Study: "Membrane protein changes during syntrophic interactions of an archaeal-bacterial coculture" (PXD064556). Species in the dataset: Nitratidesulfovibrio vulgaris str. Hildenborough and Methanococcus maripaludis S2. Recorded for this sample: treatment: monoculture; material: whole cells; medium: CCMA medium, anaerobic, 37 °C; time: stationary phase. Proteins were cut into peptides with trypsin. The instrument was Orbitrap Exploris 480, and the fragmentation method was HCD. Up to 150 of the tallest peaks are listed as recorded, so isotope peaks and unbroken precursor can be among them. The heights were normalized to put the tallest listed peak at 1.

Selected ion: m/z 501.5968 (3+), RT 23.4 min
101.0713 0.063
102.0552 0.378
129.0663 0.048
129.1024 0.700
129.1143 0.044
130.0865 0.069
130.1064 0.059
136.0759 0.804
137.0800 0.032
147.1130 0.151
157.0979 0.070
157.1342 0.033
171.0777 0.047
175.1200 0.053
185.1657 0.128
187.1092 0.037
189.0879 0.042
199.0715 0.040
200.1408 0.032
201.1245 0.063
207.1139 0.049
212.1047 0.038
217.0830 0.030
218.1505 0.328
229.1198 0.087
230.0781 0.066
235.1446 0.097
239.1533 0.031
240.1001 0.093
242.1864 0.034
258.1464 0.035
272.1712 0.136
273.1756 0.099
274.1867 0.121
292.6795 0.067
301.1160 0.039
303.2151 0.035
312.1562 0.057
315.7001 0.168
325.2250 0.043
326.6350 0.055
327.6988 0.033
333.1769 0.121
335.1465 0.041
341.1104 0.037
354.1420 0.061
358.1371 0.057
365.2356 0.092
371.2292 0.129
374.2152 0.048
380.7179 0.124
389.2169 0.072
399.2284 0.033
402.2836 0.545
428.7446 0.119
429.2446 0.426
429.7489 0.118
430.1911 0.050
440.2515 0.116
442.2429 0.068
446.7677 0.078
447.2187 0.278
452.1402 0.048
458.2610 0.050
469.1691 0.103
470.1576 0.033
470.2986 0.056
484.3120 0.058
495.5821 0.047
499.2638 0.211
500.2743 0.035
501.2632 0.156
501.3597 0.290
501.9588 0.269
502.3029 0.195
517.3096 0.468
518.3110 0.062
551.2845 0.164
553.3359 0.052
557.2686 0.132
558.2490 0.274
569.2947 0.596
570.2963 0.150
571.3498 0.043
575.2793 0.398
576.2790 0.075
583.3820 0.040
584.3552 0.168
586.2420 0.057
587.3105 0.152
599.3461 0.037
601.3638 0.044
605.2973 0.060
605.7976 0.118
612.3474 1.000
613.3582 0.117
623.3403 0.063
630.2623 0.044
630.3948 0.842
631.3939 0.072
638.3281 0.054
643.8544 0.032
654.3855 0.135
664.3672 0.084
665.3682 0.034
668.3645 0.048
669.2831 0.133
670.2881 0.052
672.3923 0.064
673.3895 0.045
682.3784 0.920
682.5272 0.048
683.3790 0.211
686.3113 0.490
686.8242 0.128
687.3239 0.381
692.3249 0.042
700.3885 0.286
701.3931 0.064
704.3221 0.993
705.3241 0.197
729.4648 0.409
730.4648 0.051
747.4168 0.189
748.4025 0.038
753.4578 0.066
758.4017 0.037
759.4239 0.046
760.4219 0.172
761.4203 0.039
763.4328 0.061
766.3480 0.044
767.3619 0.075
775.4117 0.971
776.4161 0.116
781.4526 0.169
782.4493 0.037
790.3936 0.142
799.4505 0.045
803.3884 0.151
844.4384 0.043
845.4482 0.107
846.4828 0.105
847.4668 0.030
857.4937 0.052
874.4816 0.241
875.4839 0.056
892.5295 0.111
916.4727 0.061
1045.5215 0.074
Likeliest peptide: ESLKELVEQNDAK - very strong
Modifications: none; Formula: C63H107N17O25; Calculated monoisotopic mass: 1501.7624 Da; Error: +4.1 ppm; Explained intensity: 39%
Ion assignments: 101.0713: imm(Q), 102.0552: a1, 129.1024: y1-H2O, 130.0865: y1-NH3, 130.1064: y1-H2O M+1, 147.1130: y1, 189.0879: a2, 199.0715: b2-H2O, 200.1408: y2-H2O, 201.1245: y2-NH3, 217.0830: b2, 218.1505: y2, 301.1160: int. NDA, 312.1562: b3-H2O, 333.1769: y3, 358.1371: int. QND, 371.2292: int. LKE, 430.1911: y4-NH3, 440.2515: b4-H2O, 447.2187: y4, 458.2610: b4, 470.2986: int. KELV, 484.3120: int. LKEL, 557.2686: y5-H2O, 558.2490: y5-NH3, 569.2947: b5-H2O, 570.2963: b5-H2O M+1, 575.2793: y5, 576.2790: y5 M+1, 587.3105: b5, 643.8544: y11++, 672.3923: a6, 673.3895: a6 M+1, 682.3784: b6-H2O, 683.3790: b6-H2O M+1, 686.3113: y6-H2O, 700.3885: b6, 701.3931: b6 M+1, 704.3221: y6, 705.3241: y6 M+1, 781.4526: b7-H2O, 782.4493: b7-H2O M+1, 799.4505: b7, 803.3884: y7, 916.4727: y8, 1045.5215: y9
Likely interfering peptide: VRADGLYVLDVRK (3+), giving 303.2151: y2, 402.2836: y3, 442.2429: b4, 499.2638: b5, 517.3096: y4, 612.3474: b6, 630.3948: y5, 729.4648: y6, 775.4117: b7, 874.4816: b8, 892.5295: y7